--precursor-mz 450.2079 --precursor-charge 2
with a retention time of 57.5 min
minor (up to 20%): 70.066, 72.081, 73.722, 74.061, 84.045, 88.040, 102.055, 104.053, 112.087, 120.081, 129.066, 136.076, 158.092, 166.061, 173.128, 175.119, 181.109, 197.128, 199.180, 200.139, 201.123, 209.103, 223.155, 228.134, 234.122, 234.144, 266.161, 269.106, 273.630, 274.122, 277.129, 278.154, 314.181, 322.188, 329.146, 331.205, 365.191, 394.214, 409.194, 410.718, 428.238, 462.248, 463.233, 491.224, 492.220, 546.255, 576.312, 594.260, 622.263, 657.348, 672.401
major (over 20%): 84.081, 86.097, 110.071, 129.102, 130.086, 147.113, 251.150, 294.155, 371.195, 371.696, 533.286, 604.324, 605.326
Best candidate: [Gln->pyro-Glu]-QIEHMMK (highly likely, 95%)
Modifications: cyclisation to pyroglutamate on the N-terminus; Elemental formula: C38H62N10O11S2; Precursor error: -3.2 ppm; Intensity explained: 50%; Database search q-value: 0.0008; Source protein: V-type proton ATPase subunit E (NEMVEDRAFT_v1g237075, A7SAS6); Residues the ladder does not order: Q1-E3
Assignments: imm(H) 110.071, y1-H2O+ 129.102, imm(L/I) 86.097, imm(K-NH3) 84.081, y1+ 147.113, y1-NH3+ 130.086, a2+ 197.128, imm(E) 102.055, b4+ 491.224, imm(M) 104.053, y2+ 278.154, a1+ 84.045, b5+ 622.263, y3+ 409.194, y4++ 273.630, a4+ 463.233, y4+ 546.255, y5-H2O++ 329.146

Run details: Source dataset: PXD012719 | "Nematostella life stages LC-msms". Taxon: Nematostella vectensis. The protein sample was treated with trypsin for digestion. Measured on Q Exactive (HCD).